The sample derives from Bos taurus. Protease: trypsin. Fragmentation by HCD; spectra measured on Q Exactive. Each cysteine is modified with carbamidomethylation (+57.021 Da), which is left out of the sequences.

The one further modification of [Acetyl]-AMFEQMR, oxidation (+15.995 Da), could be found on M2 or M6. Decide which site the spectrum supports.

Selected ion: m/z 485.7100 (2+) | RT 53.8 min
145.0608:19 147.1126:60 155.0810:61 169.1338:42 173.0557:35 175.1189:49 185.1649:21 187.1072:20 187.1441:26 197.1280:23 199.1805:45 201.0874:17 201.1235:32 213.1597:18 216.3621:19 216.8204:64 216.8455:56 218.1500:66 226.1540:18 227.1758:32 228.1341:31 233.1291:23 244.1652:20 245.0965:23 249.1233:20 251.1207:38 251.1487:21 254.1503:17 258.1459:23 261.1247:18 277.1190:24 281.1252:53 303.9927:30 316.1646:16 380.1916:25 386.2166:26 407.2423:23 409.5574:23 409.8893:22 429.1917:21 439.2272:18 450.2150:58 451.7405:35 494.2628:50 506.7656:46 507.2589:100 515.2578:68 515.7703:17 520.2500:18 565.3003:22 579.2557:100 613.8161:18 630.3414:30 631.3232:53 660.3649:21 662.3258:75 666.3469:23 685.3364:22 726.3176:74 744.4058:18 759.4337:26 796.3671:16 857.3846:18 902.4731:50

Site: M6. Peptide: [Acetyl]-AMFEQM[Oxidation]R. On the basis of y3 at 450.2150, y4 at 579.2557 and y5 at 726.3176, the site that fits is M6, not M2.

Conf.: confident, 99%
Assigned peaks: 175.1189 (y1) | 245.0965 (b2) | 281.1252 (y4-H2O(2+)) | 386.2166 (y3-CH4SO) | 429.1917 (y6(2+)) | 450.2150 (y3) | 515.2578 (y4-CH4SO) | 579.2557 (y4) | 662.3258 (y5-CH4SO) | 726.3176 (y5)
Probably co-isolated: GDGPVQGTIHFEAK, 3+, precursor 485.91. Ions: 147.1126 (y1) | 173.0557 (b2) | 218.1500 (y2) | 494.2628 (y4) | 631.3232 (y5) | 744.4058 (y6) | 902.4731 (y8)